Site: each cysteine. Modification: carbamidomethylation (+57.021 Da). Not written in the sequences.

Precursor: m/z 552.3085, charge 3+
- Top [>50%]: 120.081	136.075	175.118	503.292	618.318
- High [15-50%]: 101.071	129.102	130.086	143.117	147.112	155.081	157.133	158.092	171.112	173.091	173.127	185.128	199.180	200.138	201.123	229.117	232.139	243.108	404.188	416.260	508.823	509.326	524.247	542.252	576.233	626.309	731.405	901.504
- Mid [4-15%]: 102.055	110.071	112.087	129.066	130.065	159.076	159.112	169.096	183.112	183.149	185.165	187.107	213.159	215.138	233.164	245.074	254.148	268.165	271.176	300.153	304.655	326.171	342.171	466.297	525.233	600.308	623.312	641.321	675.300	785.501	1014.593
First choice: EAVNQVIGLLDSGALR
Chance of being right: 99%
Modified residues: none
Formula: C71H123N21O24
Theoretical neutral mass: 1653.9050 Da
Error: -0.8 ppm
Cleavages seen: 9 of 15
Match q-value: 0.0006
Measured neutral mass: 1653.904 Da
Peak annotations:
| m/z | ion |
|---|---|
| 175.118 | y1 |
| 416.260 | y4 |
| 503.292 | y5 |
| 618.318 | y6 |
| 731.405 | y7 |
| 901.504 | y9 |
| 1014.593 | y10 |
| 300.153 | b3 |
| 542.252 | b5 |
| 641.321 | b6 |
| 158.092 | y1-NH3 |
| 271.176 | y2-NH3 |
| 600.308 | y6-H2O |
| 524.247 | b5-H2O |
| 525.233 | b5-NH3 |
| 623.312 | b6-H2O |
| 102.055 | a1 |
| 173.091 | a2 |
| 101.071 | Q immonium |
| 112.087 | R-NH3 immonium |

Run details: Enzyme: trypsin. Note that the data were acquired on Q Exactive HF with HCD fragmentation.